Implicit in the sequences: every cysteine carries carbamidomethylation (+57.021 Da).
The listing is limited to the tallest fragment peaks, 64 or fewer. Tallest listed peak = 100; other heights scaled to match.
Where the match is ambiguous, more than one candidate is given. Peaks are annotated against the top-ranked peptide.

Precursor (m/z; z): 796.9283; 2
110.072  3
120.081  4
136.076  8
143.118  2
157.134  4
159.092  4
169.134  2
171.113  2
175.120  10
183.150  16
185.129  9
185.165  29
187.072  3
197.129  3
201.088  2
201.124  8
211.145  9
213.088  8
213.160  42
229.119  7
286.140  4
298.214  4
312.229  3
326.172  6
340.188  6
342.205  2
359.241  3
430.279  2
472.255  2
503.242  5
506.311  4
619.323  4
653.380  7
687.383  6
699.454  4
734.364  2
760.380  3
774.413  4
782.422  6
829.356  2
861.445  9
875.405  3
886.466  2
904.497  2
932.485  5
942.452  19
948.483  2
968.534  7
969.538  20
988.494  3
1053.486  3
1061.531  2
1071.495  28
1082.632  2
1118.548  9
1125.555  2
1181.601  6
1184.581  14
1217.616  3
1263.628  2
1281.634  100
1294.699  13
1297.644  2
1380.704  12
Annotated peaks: 120.081 is imm. F; 157.134 is AL-CO internal; 169.134 is VP-CO internal; 175.120 is y1; 183.150 is PL-CO internal; 185.129 is AL internal; 185.165 is a2; 197.129 is VP internal; 211.145 is PL internal; 213.160 is b2; 312.229 is b3; 340.188 is PLE internal; 359.241 is y3; 506.311 is y4; 653.380 is y5; 782.422 is y6; 942.452 is y7; 1053.486 is y8-H2O; 1071.495 is y8; 1184.581 is y9; 1263.628 is y10-H2O; 1281.634 is y10; 1380.704 is y11
Putative IDs:
1) VIVPLECEFFALR - 0.99
Mods: only the fixed ones | Elemental formula: C75H117N17O19S | Calculated monoisotopic mass: 1591.8432 Da | Precursor error: -0.7 ppm | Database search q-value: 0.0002 | Order not fixed by the main ion series: V1-I2, A11-L12

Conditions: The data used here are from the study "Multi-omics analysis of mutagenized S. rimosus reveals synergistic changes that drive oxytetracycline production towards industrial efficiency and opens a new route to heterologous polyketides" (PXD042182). Sample origin: Streptomyces rimosus subsp. rimosus. Recorded for this sample: material: cells. The digestion used trypsin. The instrument used was Q Exactive HF. These are deconvoluted peaks, so an ion of higher charge, the precursor included, can appear at its 1+ m/z.